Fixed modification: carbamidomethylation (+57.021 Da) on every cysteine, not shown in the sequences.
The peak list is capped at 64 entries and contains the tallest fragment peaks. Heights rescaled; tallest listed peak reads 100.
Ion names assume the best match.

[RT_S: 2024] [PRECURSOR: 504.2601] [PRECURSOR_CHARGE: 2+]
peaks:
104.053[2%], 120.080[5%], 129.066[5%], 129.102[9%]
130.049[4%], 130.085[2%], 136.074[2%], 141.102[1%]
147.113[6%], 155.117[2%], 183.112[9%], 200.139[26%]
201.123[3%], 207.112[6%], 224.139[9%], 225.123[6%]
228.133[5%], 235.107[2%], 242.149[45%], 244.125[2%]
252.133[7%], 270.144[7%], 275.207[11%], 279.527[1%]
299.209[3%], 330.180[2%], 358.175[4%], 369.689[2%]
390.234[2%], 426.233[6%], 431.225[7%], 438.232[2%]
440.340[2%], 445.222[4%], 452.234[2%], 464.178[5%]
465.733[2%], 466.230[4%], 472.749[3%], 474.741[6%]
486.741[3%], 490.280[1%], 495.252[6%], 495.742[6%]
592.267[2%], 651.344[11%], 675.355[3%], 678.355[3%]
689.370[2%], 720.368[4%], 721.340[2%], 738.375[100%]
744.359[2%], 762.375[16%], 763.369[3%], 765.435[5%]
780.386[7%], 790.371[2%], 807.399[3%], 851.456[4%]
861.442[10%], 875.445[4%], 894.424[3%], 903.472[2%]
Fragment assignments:
147.113 → y1
275.207 → y2
390.234 → y3
651.344 → y5
738.375 → y6
369.689 → y6++
851.456 → y7
426.233 → y7++
270.144 → b2
129.102 → y1-H2O
130.085 → y1-NH3
244.125 → y4-NH3++
720.368 → y6-H2O
252.133 → b2-H2O
129.066 → a1
242.149 → a2
495.252 → parent-H2O++
495.742 → parent-NH3++
183.112 → internal-IS-H2O
201.123 → internal-IS
207.112 → internal-SF-CO
235.107 → internal-SF
464.178 → internal-SFND
120.080 → immonium F
Suggested sequence: (ac)-NISFNDKK [confident, 99%]
PTMs: acetylation on the N-terminus | Elemental formula: C44H70N12O15 | Matched intensity: 61% | Bond coverage: 6 of 7 | Order not shown by the fragments: F4-N5

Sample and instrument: The sample under study is from Homo sapiens. The digestion used trypsin. The technique used to fragment the peptides was HCD.